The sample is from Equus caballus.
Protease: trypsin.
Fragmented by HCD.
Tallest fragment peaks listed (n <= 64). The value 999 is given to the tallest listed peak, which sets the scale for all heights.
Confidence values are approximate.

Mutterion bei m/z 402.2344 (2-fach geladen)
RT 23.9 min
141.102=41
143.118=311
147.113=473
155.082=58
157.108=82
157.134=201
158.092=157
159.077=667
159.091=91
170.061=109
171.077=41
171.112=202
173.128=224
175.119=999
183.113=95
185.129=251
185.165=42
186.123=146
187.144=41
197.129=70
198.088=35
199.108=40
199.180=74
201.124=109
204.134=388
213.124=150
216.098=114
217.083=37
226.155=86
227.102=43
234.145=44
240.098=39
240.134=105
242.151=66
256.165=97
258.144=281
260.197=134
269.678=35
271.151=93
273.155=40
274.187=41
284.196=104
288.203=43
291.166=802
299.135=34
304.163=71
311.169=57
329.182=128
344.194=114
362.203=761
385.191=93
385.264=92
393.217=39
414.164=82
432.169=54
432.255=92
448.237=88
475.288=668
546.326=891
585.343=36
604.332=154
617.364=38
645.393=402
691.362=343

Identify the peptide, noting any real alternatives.
KEAIASGK (very high, 98%)

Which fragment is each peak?
147.113 y(1)
157.134 int. AI-CO
159.077 int. AS
185.129 int. AI
186.123 y(2)-H2O
198.088 int. ASG-H2O
204.134 y(2)
213.124 b(4)-NH3++
216.098 int. ASG
240.134 b(2)-H2O
256.165 int. AIA
258.144 b(2)
273.155 y(3)-H2O
291.166 y(3)
311.169 b(3)-H2O
329.182 b(3)
344.194 y(4)-H2O
362.203 y(4)
475.288 y(5)
546.326 y(6)

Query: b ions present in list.
b2 and b3.

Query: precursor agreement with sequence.
That is an error of -0.8 ppm, since the calculated m/z is 402.2347.